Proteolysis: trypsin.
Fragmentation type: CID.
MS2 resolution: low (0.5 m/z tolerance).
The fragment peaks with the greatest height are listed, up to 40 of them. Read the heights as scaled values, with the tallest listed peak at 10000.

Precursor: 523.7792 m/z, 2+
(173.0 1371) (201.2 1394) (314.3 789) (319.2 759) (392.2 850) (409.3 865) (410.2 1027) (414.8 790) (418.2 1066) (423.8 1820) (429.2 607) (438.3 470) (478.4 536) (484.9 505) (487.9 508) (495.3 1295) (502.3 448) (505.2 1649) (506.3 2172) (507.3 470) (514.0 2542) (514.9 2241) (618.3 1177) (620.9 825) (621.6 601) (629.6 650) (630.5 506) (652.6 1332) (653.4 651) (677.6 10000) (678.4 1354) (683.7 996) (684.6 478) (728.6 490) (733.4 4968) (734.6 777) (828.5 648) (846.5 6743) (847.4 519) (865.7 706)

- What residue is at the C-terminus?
  Tyrosine, Y.

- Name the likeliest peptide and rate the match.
  SLIDTVVHY (confidence 0.99)

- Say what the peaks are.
  201.2 (b2) | 314.3 (b3) | 319.2 (y2) | 414.8 (y7-H2O 2+) | 418.2 (y3) | 423.8 (y7 2+) | 429.2 (b4) | 502.3 (a5) | 618.3 (y5) | 728.6 (b7) | 733.4 (y6) | 734.6 (y6 13C) | 828.5 (y7-H2O) | 846.5 (y7) | 847.4 (y7 13C)